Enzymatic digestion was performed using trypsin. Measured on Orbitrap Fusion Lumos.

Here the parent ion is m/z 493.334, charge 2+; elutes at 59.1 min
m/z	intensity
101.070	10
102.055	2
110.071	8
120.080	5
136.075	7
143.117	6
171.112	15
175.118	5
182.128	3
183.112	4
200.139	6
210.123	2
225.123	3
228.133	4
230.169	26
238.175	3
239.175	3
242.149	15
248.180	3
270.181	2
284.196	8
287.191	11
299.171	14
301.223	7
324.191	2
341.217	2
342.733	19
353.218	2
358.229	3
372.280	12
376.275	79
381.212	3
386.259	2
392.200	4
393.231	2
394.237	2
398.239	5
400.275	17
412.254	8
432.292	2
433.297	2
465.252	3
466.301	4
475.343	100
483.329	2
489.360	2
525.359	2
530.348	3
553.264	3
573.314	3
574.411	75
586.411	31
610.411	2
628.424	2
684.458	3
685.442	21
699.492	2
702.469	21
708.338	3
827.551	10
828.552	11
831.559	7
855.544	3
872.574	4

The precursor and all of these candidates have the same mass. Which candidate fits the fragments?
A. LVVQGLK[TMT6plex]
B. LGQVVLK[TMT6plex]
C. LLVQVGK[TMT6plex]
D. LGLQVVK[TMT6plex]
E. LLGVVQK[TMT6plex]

It is D, LGLQVVK[TMT6plex].

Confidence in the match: 0.99
Marked peaks: 475.343: y2, 376.275: y1, 574.411: y3, 230.169: tag ion, 685.442: y4-NH3, 702.469: y4, 242.149: int. LQ, 171.112: b2, 299.171: int. GLQ, 101.070: imm. Q, 284.196: b3, 412.254: b4, 200.139: int. QV-CO, 143.117: a2, 398.239: int. GLQV, 872.574: y6, 228.133: int. QV, 855.544: y6-NH3, 684.458: y4-H2O, 341.217: int. LQV